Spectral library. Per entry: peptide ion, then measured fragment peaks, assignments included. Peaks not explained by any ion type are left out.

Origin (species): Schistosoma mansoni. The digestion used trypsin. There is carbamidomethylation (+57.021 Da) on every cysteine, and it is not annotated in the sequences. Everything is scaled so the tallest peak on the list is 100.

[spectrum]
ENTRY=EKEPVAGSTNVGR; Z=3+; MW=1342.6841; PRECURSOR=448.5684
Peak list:
#1 101.071  6 internal AG-CO
#2 102.055  11 a1
#3 129.066  6 internal AG
#4 158.093  7 y1-NH3
#5 169.133  22 internal PV-CO
#6 175.119  23 y1
#7 197.128  7 internal PV
#8 215.114  5 y2-NH3
#9 216.098  11 internal TN
#10 232.140  46 y2
#11 240.134  40 b2-H2O
#12 258.145  19 b2
#13 268.166  7 internal PVA
#14 331.209  41 y3
#15 369.177  35 b3-H2O
#16 387.187  21 b3
#17 428.226  28 y4-NH3
#18 445.251  96 y4
#19 466.232  24 b4-H2O
#20 484.242  17 b4
#21 546.300  67 y5
#22 565.298  44 b5-H2O
#23 583.309  7 b5
#24 633.333  41 y6
#25 636.332  9 b6-H2O
#26 672.341  9 y7-H2O
#27 690.354  100 y7
#28 693.355  6 b7-H2O
#29 743.377  36 y8-H2O
#30 761.391  82 y8
How sure: 0.99

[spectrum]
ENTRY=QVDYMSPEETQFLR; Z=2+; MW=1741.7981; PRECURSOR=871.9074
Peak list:
#1 120.080  18 imm(F)
#2 136.076  57 imm(Y)
#3 175.119  16 y1
#4 200.140  31 a2
#5 210.124  6 b2-H2O
#6 211.108  8 b2-NH3
#7 227.103  3 internal PE
#8 228.134  11 b2
#9 233.165  16 internal FL-CO
#10 261.159  5 internal FL
#11 325.150  19 b3-H2O
#12 326.135  8 b3-NH3
#13 343.161  8 b3
#14 378.165  2 internal VDY
#15 488.215  5 b4-H2O
#16 489.198  14 b4-NH3
#17 506.223  3 b4
#18 664.377  15 y5
#19 793.418  10 y6
#20 1002.495  4 y8-NH3
#21 1019.517  100 y8
#22 1106.547  88 y9
#23 1219.581  5 y10-H2O
#24 1237.587  46 y10
#25 1400.646  16 y11
#26 1515.684  29 y12
How sure: 0.99